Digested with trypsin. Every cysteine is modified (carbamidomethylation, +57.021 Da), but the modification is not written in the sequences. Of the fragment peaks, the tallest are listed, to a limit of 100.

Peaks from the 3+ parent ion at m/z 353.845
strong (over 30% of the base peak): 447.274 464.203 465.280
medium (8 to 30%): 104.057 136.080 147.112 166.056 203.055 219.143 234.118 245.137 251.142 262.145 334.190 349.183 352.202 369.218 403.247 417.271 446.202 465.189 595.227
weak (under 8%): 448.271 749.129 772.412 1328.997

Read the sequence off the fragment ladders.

Neutral precursor mass: 1058.513 Da, from m/z 353.845 at charge 3+.

y series, read from the C-terminus, starting from water plus a proton (19.018):
y1 147.112: +128.094 = K
y2 262.145: +115.033 = D
y3 349.183: +87.038 = S
y4 464.203: +115.020 = D
y5 595.227: +131.024 = M
Delta mass, final y ion to intact peptide (MH+): 464.29 = a gap of unknown composition

b series, read from the N-terminus, beginning at a proton (1.007):
b2 251.142: +250.135 = a gap that may be H + L/I (this step gives no order)
b3 352.202: +101.060 = T
b4 465.280: +113.078 = L/I

These steps get as far as [gap 250.135]TLMDSDK, leaving the gaps open. Leu and Ile weigh the same, so both are written L.

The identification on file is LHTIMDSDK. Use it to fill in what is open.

The gap of 250.135 is LH, calculated 250.143.
Total: 1058.507 Da calculated, 1058.513 Da from the precursor.

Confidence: high, 99%
Matched peaks: {"147.11": "y1", "245.14": "internal IM", "251.14": "b2", "262.15": "y2", "334.19": "b3-H2O", "349.18": "y3", "352.20": "b3", "446.20": "y4-H2O", "447.27": "b4-H2O", "448.27": "b4-H2O M+1", "464.20": "y4", "465.19": "y8-NH3 2+", "465.28": "b4", "595.23": "y5"}